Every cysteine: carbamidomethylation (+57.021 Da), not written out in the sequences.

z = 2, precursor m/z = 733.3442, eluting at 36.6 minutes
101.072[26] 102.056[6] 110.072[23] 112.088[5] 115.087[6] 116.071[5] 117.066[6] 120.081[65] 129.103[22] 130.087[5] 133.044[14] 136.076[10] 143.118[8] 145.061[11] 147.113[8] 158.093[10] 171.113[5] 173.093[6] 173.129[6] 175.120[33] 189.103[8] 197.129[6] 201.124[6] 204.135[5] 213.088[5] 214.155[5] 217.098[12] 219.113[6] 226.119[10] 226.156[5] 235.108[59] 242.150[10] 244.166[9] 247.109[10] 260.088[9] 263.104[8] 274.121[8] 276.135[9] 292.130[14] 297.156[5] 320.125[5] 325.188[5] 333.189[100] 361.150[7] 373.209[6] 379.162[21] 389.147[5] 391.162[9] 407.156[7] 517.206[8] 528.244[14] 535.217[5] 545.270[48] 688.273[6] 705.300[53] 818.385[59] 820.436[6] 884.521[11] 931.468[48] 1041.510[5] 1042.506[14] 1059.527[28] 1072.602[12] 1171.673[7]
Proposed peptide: SGN(deam)FQLLCPDGTR [very strong, 98%]
Mods: deamidation on N3
Formula: C61H96N18O22S
Theoretical neutral mass: 1464.6667 Da
Precursor mass error: +4.9 ppm
Matched intensity: 74%
Bond coverage: 9 of 12
Observed mass: 1464.674 Da
Fragment assignments:
101.072[26][Imm-Q] 102.056[6][unknown] 110.072[23][unknown] 112.088[5][Imm-R-17] 115.087[6][unknown] 116.071[5][unknown] 117.066[6][a2] 120.081[65][Imm-F] 129.103[22][unknown] 130.087[5][unknown] 133.044[14][Imm-C(cam)] 136.076[10][unknown] 143.118[8][unknown] 145.061[11][b2] 147.113[8][unknown] 158.093[10][y1-17] 171.113[5][unknown] 173.093[6][unknown] 173.129[6][unknown] 175.120[33][y1] 189.103[8][unknown] 197.129[6][unknown] 201.124[6][unknown] 204.135[5][unknown] 213.088[5][internal PD] 214.155[5][internal QL-28] 217.098[12][unknown] 219.113[6][unknown] 226.119[10][unknown] 226.156[5][unknown] 235.108[59][internal N(deam)F-28] 242.150[10][internal QL] 244.166[9][unknown] 247.109[10][unknown] 260.088[9][b3] 263.104[8][internal N(deam)F] 274.121[8][internal LC] 276.135[9][internal FQ] 292.130[14][unknown] 297.156[5][unknown] 320.125[5][internal GN(deam)F] 325.188[5][unknown] 333.189[100][y3] 361.150[7][unknown] 373.209[6][unknown] 379.162[21][a4] 389.147[5][b4-18] 391.162[9][internal N(deam)FQ] 407.156[7][b4] 517.206[8][b5-18] 528.244[14][y5-17] 535.217[5][b5] 545.270[48][y5] 688.273[6][y6-17] 705.300[53][y6] 818.385[59][y7] 820.436[6][unknown] 884.521[11][unknown] 931.468[48][y8] 1041.510[5][y9-18] 1042.506[14][y9-17] 1059.527[28][y9] 1072.602[12][unknown] 1171.673[7][unknown]

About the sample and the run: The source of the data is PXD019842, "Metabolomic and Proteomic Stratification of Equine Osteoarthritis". The biological material was derived from Equus caballus. The sample: material: synovial fluid; extract: native (no depletion). Protease: trypsin. Instrument: Q Exactive.